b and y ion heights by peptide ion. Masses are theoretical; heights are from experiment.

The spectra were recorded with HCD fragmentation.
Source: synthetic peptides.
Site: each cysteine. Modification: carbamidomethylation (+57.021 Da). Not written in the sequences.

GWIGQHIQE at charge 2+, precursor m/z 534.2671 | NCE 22
148.06	10	y1+
244.11	100	b2+
276.12	7	y2+
357.19	15	b3+
389.20	2	y3+
396.71	1	b7++
412.72	23	y7++
414.21	3	b4+
460.74	11	b8++
505.76	3	y8++
526.26	7	y4+
542.27	1	b5+
654.32	5	y5+
679.33	3	b6+
711.34	78	y6+
792.42	10	b7+
824.43	71	y7+
920.47	13	b8+

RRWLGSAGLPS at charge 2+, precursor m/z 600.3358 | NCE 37
106.05	2	y1+
203.10	100	y2+
313.21	2	b2+
316.19	2	y3+
335.20	1	b5++
378.72	3	b6++
414.24	4	b7++
442.75	44	b8++
499.29	16	b9++
499.29	16	b3+
547.81	7	b10++
756.43	1	b6+
827.46	2	b7+
884.48	17	b8+
997.57	10	b9+
1043.56	1	y10+

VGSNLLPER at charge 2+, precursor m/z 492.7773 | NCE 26
157.10	14	b2+
175.12	10	y1+
244.13	7	b3+
304.16	2	y2+
358.17	6	b4+
401.21	100	y3+
414.73	4	y7++
471.26	15	b5+
514.30	70	y4+
584.34	10	b6+
627.38	19	y5+
741.43	11	y6+
828.46	14	y7+
885.48	28	y8+

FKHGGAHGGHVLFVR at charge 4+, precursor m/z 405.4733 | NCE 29
175.12	17	y1+
207.12	1	b3++
211.13	1	y3++
267.67	2	y4++
274.19	10	y2+
276.17	12	b2+
299.66	1	b6++
317.21	1	y5++
329.49	8	b10+++
341.19	5	y9+++
362.52	2	b11+++
364.87	1	y10+++
368.19	2	b7++
383.88	1	y11+++
385.74	8	y6++
400.21	2	b12+++
402.89	9	y12+++
413.23	1	b3+
414.25	2	y7++
421.26	71	y3+
442.76	13	y8++
448.57	100	y13+++
449.24	22	b13+++
470.25	1	b4+
491.27	7	y14+++
493.74	57	b10++
511.29	9	y9++
527.27	1	b5+
534.34	59	y4+
543.27	11	b11++
546.81	1	y10++
598.31	1	b6+
599.82	1	b12++
603.83	19	y12++
633.41	15	y5+
672.36	4	y13++
673.35	1	b13++
735.37	1	b7+
770.47	1	y6+
792.39	1	b8+
827.49	2	y7+
849.41	2	b9+
884.51	3	y8+
986.47	1	b10+

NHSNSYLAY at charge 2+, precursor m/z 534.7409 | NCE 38
182.08	100	y1+
252.11	46	b2+
253.12	32	y2+
270.61	3	b5++
339.14	15	b3+
352.14	1	b6++
366.20	1	y3+
453.18	12	b4+
540.22	50	b5+
703.28	31	b6+
816.36	12	b7+
817.37	4	y7+
887.40	2	b8+